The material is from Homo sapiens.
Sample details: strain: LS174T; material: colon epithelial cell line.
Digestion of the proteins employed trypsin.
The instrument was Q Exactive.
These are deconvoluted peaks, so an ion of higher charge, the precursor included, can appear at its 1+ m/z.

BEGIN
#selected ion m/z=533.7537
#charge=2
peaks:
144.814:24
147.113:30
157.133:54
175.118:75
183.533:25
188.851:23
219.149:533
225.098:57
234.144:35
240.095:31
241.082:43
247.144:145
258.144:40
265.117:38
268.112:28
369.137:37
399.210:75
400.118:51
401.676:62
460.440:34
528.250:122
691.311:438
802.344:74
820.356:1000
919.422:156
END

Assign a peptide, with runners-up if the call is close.
FVEYESHR (confidence 99%)

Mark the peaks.
820.356 y6+, 219.149 a2+, 691.311 y5+, 919.422 y7+, 247.144 b2+, 528.250 y4+, 175.118 y1+, 399.210 y3+, 802.344 y6-H2O+, 401.676 y6-H2O++, 225.098 internal SH

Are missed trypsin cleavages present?
It has none.

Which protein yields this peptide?
Probable RNA-binding protein 46 (RBM46, Q8TBY0), residues 188 to 195; the same sequence is also encoded elsewhere (other genes: 2).

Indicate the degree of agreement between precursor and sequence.
That is an error of +4.6 ppm, since the calculated m/z is 533.7513.